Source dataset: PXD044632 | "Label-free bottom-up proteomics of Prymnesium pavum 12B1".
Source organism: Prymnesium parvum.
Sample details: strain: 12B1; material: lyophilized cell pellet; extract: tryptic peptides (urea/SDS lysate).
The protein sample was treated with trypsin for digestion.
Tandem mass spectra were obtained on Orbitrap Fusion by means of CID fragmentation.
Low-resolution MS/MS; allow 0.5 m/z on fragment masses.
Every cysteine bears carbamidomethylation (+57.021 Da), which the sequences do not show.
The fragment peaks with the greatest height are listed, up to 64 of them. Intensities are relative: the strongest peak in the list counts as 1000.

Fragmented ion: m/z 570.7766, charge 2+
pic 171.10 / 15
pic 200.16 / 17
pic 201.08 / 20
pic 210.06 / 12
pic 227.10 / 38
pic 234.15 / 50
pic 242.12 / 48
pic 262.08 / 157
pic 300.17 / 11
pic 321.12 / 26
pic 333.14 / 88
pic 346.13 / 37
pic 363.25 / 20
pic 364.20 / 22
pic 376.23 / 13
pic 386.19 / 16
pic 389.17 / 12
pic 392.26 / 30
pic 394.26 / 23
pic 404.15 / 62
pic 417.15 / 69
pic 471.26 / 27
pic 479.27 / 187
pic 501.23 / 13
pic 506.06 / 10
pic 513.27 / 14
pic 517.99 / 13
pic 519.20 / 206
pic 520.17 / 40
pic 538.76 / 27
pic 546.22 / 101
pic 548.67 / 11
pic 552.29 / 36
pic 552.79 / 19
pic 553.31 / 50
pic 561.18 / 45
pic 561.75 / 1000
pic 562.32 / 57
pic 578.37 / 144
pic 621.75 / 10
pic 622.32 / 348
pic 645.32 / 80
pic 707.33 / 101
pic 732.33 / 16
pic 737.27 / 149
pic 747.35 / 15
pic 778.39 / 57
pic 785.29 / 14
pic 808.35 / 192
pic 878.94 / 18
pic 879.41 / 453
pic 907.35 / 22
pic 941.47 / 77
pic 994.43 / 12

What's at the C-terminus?
Lysine, symbol K.

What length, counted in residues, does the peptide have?
A total of 11 residues.

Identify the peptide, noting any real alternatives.
QAYAEVSASSK
Reliability: high

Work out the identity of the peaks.
| m/z | ion |
|---|---|
| 561.75 | precursor-H2O^2 |
| 879.41 | a9 |
| 479.27 | y5 |
| 578.37 | y6 |
| 546.22 | b5-NH3 |
| 707.33 | y7 |
| 645.32 | b6-NH3 |
| 941.47 | y9 |
| 417.15 | b4-NH3 |
| 778.39 | y8 |
| 234.15 | y2 |
| 346.13 | b3-NH3 |
| 392.26 | y4 |
| 471.26 | y9^2 |
| 321.12 | y3 |
| 907.35 | b9 |
| 363.25 | b3 |

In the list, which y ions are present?
y2, y3, y4, y5, y6, y7, y8 and y9.

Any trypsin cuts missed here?
Zero missed sites.